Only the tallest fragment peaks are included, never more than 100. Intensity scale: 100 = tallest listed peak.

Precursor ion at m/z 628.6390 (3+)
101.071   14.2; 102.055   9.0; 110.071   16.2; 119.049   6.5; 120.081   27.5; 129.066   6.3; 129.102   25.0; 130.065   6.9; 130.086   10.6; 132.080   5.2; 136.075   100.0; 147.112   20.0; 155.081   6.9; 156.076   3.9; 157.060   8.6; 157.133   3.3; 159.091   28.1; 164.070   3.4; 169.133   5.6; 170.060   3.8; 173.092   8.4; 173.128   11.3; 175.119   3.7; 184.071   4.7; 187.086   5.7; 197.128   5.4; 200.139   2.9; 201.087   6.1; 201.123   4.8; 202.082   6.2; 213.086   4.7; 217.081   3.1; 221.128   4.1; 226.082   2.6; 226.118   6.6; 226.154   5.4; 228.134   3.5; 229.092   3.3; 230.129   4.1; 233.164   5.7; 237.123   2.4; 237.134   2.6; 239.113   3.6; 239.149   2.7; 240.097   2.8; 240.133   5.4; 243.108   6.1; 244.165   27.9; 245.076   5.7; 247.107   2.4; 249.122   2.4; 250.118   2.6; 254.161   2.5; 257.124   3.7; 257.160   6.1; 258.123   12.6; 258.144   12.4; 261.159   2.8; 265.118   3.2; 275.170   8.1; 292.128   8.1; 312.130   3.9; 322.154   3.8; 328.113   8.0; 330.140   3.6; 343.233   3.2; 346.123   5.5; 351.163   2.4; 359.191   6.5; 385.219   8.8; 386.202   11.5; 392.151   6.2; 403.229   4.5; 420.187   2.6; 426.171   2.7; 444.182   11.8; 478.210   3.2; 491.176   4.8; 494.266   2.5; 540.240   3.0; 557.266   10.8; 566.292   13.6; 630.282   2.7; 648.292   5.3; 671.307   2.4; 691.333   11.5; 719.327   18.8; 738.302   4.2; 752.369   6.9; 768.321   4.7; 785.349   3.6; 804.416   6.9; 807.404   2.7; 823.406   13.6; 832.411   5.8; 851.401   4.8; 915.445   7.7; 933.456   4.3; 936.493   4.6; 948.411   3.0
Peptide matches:
  (+57.02)-GSQNINNYLAWYQQK | likely
Measured neutral mass: 1882.895 Da
Assigned peaks:
136.075,Imm-Y
159.091,Imm-W
129.102,y1-H2O+
147.112,y1+
101.071,Imm-Q
566.292,y4+
823.406,y6+
258.144,y2-NH3+
444.182,b4+
386.202,y3-NH3+
557.266,b5+
130.086,y1-NH3+
385.219,y3-H2O+
275.170,y2+
752.369,y5+
202.082,b2+
257.160,y2-H2O+
768.321,b7-NH3+
184.071,b2-H2O+
936.493,y7+
403.229,y3+
312.130,b3-H2O+
330.140,b3+
785.349,b7+
478.210,int(WYQ)
948.411,b8+
540.240,b5-NH3+
426.171,b4-H2O+
420.187,int(YQQ)
671.307,b6+

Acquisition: The sample analysed here came from Rattus norvegicus. Proteolysis: trypsin.